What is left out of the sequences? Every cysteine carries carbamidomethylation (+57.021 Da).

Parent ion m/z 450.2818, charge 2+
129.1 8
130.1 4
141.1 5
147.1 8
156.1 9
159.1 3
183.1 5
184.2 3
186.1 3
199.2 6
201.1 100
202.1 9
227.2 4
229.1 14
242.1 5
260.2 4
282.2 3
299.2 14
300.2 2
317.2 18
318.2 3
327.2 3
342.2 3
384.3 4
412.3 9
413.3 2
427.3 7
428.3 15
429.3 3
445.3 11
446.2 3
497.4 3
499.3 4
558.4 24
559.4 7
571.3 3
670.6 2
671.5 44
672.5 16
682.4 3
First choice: LN(+0.98)ILQGIK
Est. probability: 80%
Next best: DILLQGLK (20%)
Observed mass: 898.549 Da
Peak annotations (top candidate): y1-H2O (129.1), y1 (147.1), a2 (201.1), b2 (229.1), y2-H2O (242.1), y2 (260.2), y3-H2O (299.2), y3 (317.2), b3 (342.2), y4-NH3 (428.3), y4-NH3 iso1 (429.3), y4 (445.3), y4 iso1 (446.2), y5 (558.4), y5 iso1 (559.4), y6 (671.5), y6 iso1 (672.5)

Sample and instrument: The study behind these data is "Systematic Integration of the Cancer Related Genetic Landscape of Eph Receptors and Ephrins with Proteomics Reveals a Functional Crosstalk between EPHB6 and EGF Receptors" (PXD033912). Source species: Homo sapiens. The study builds a network of genetic interactions of Eph receptors and ephrins in cancer and validates it by focusing on EPHB6. Proximity biotinylation (BioID) in HEK293 cells compares EPHB6-BirA*-FLAG bait against a YFP-BirA*-FLAG control to find EPHB6-proximal proteins, such as ErbB family receptors. Sample conditions: strain: HEK293 Flp-In T-REx; material: cells; extract: streptavidin pulldown (BioID). The experiment used Orbitrap Fusion as its mass spectrometer. Fragments were measured at unit resolution, so match them within 0.5 m/z.